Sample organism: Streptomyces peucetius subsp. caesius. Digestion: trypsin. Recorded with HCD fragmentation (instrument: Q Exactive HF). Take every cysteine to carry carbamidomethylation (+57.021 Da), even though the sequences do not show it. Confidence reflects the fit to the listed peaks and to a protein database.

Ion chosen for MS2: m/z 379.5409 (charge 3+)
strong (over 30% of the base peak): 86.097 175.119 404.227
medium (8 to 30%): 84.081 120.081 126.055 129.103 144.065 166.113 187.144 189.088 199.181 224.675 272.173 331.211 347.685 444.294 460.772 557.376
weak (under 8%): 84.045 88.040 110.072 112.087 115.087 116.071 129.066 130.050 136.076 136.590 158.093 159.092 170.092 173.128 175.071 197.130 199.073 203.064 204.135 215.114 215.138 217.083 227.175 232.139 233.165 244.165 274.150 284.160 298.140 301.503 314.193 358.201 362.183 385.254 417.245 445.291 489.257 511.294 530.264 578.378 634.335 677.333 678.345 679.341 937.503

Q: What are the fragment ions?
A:
* 86.097 = imm L/I
* 88.040 = a1
* 112.087 = imm R-NH3
* 120.081 = imm F
* 158.093 = y1-NH3
* 166.113 = y2++
* 175.119 = y1
* 187.144 = int TI-CO
* 189.088 = a2
* 197.130 = int TI-H2O
* 199.073 = b2-H2O
* 199.181 = int IL-CO
* 215.114 = y3-NH3++
* 215.138 = int TI
* 217.083 = b2
* 227.175 = int IL
* 274.150 = y4++
* 314.193 = y2-NH3
* 347.685 = y5++
* 404.227 = y6++
* 460.772 = y7++
* 511.294 = y8++
* 530.264 = y4-NH3
* 677.333 = y5-NH3

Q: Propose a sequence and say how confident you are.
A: DTILFTDRR (0.99)

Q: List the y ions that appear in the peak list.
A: y1, y2, y4, y5, y6, y7 and y8.

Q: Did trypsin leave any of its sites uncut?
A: 1, after R8.

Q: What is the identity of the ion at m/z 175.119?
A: The ion observed at m/z 175.119 is y1. It represents the last residue (R), charge 1+.